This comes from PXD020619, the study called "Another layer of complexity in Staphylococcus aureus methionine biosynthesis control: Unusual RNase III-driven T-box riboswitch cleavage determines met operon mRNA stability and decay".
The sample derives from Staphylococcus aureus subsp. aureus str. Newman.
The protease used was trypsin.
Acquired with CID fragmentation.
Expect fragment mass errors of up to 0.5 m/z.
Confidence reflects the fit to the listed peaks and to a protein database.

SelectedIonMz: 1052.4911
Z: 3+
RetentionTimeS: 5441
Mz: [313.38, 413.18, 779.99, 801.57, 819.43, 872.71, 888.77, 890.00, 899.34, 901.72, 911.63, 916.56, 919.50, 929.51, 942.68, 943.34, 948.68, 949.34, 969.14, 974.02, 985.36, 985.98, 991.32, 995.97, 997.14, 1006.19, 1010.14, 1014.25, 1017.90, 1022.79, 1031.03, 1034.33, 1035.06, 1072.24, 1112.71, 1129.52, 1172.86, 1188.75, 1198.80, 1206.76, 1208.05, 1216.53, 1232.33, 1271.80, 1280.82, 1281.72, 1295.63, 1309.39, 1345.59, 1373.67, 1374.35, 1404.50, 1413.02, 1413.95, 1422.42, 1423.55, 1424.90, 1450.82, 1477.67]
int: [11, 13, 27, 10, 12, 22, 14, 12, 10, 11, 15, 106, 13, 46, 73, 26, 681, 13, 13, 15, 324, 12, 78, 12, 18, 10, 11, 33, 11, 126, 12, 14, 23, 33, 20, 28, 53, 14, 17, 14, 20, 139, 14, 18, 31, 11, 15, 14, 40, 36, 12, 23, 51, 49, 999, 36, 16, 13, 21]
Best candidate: LAQPGEESSNVWNNAGTGHSALC[Carbamidomethyl]ELNYTK[Label:13C(6)15N(2)]
Reliability: very strong, 99%
Runners-up: none found
Monoisotopic mass: 3154.4505 Da
Precursor mass error: +0.3 ppm
Share of listed intensity explained: 78%
Bonds covered: 13 of 28
Protein: Probable malate:quinone oxidoreductase 1 (mqo1, P65421)
Position in protein: 41-69
Species: Staphylococcus aureus
Order taken from the database: L1-A2, N14-A15, G16-K29
Annotation: 779.99 -> y14 2+; 872.71 -> y16 2+; 916.56 -> y25 3+; 929.51 -> y17 2+; 948.68 -> y26 3+; 985.36 -> y27-H2O 3+ or a10; 991.32 -> y27 3+; 1022.79 -> y18 2+; 1072.24 -> y19 2+; 1112.71 -> b11; 1129.52 -> y20 2+; 1172.86 -> y21 2+; 1216.53 -> y22 2+; 1280.82 -> y23 2+; 1345.59 -> y24 2+; 1373.67 -> y25 2+; 1422.42 -> y26 2+